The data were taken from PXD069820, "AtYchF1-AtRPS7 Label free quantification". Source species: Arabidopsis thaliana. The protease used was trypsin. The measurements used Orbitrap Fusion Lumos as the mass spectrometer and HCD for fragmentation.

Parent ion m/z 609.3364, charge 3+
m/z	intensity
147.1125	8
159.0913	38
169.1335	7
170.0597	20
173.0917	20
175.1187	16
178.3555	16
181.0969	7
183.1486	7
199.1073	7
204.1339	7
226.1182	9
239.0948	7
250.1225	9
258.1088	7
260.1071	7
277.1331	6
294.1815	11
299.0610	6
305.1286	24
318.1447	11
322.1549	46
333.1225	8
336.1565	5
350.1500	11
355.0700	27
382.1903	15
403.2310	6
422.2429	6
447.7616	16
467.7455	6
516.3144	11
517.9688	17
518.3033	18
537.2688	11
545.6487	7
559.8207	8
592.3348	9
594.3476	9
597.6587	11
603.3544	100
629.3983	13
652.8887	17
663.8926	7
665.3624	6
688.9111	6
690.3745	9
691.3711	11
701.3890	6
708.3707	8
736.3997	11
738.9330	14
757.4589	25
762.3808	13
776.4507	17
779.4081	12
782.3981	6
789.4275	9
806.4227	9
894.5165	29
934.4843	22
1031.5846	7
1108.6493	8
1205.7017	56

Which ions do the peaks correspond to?
y(1) = 175.1187, y(3) = 403.2310, y(4) = 516.3144, y(5) = 629.3983, y(6) = 757.4589, y(7) = 894.5165, y(7) 2+ = 447.7616, y(9) = 1108.6493, y(10) = 1205.7017, y(10) 2+ = 603.3544, y(11) 2+ = 652.8887, y(13) 2+ = 738.9330, b(2) = 350.1500, y(10)-H2O 2+ = 594.3476, a(2) = 322.1549, internal-TA = 173.0917, internal-PT-H2O = 181.0969, internal-PT = 199.1073, internal-YTA-H2O = 318.1447, internal-YTA = 336.1565, Imm-W = 159.0913

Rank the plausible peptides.
1. WYTAVPTIHQIILDR (prob. 0.99)

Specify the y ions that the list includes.
y1, y3, y4, y5, y6, y7, y9, y10, y11 and y13.

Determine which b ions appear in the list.
b2.

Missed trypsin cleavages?
No, none.

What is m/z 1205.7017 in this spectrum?
The signal at m/z 1205.7017 corresponds to y(10), namely the last 10 residues (PTIHQIILDR), charge 1+.